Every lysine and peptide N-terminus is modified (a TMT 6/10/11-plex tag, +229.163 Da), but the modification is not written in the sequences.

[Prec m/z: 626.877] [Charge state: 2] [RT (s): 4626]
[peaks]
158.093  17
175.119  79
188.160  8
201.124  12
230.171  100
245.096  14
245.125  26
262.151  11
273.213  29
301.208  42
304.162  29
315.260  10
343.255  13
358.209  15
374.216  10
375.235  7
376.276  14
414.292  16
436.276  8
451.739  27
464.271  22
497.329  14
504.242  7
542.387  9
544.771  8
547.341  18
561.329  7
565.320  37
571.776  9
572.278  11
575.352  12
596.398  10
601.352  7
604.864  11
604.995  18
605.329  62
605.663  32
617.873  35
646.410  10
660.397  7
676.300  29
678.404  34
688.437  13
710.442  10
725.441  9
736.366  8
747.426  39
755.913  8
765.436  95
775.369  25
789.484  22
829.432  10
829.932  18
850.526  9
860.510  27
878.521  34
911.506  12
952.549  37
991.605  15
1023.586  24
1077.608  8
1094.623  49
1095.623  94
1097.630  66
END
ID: AYTLSILSR - 99%
Share of listed intensity explained: 51%; Bonds covered: 8 of 8; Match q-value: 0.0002; Neutral mass: 1251.739 Da
What each peak is: 175.119 = y(1) +R | 262.151 = y(2) +S | 375.235 = y(3) +L | 575.352 = y(5) +SI | 688.437 = y(6) +L | 789.484 = y(7) +T | 952.549 = y(8) +Y | 301.208 = b(1) +A | 464.271 = b(2) +Y | 565.320 = b(3) +T | 678.404 = b(4) +L | 765.436 = b(5) +S | 878.521 = b(6) +I | 991.605 = b(7) +L | 158.093 = y(1)-NH3 | 245.125 = y(2)-NH3 | 358.209 = y(3)-NH3 | 660.397 = b(4)-H2O | 747.426 = b(5)-H2O | 860.510 = b(6)-H2O | 273.213 = a(1) | 436.276 = a(2) | 850.526 = a(6) | 617.873 = prec-H2O++ | 201.124 = int(LS) | 230.171 = whole tag

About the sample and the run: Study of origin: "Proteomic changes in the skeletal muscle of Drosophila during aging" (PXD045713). This one is from Drosophila melanogaster. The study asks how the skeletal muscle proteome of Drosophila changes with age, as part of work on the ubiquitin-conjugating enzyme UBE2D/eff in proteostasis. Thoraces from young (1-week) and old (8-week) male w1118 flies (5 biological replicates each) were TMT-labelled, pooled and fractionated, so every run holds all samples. Conditions of this sample: run type: fraction series; strain: w1118; material: thorax (skeletal muscle), male; mixed conditions: age 1 week and 8 weeks; fraction: 13. Protease used: trypsin. The fragmentation method was HCD, and the measurements were made on Orbitrap Fusion.